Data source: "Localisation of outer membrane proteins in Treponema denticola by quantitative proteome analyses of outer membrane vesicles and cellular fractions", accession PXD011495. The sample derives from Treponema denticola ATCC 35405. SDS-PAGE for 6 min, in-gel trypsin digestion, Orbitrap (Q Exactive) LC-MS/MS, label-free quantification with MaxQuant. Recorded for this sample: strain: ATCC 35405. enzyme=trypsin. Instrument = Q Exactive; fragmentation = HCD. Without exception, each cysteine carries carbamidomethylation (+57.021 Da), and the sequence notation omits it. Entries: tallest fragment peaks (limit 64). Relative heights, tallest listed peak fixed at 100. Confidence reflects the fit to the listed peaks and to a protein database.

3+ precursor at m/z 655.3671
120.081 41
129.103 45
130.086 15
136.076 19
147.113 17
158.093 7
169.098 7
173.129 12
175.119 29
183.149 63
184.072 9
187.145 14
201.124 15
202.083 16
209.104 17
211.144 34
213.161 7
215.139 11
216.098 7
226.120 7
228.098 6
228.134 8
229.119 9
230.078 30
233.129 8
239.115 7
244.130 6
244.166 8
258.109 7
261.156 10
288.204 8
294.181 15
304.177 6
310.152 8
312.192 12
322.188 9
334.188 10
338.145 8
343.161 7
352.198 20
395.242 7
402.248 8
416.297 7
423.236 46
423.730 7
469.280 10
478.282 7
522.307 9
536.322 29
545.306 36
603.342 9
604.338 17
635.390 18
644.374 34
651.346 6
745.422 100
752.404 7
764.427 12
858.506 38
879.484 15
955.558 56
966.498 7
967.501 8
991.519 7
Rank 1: ITHALVESGTPLTVE(me)NLR
Conf.: 90%
Molecular formula: C86H146N24O28
Error: +2.9 ppm
Explained intensity: 67%
Backbone bonds with an ion: 14 of 17
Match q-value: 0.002
Species: Treponema denticola
Explained peaks: 175.119 [y1], 288.204 [y2], 402.248 [y3], 545.306 [y4], 644.374 [y5], 745.422 [y6], 858.506 [y7], 955.558 [y8], 478.282 [y8(2+)], 215.139 [b2], 352.198 [b3], 423.236 [b4], 536.322 [b5], 635.390 [b6], 764.427 [b7], 158.093 [y1-NH3], 469.280 [y8-H2O(2+)], 334.188 [b3-H2O], 991.519 [b10-H2O], 187.145 [a2], 395.242 [a4], 173.129 [internal-TV-CO], 183.149 [internal-PL-CO], 201.124 [internal-TV], 209.104 [internal-HA], 211.144 [internal-PL], 213.161 [internal-LV], 228.134 [internal-NL], 229.119 [internal-VE], 239.115 [internal-TH], 258.109 [internal-E(me)N], 294.181 [internal-TPL-H2O], 310.152 [internal-THA], 312.192 [internal-TPL], 322.188 [internal-HAL], 343.161 [internal-SGTP]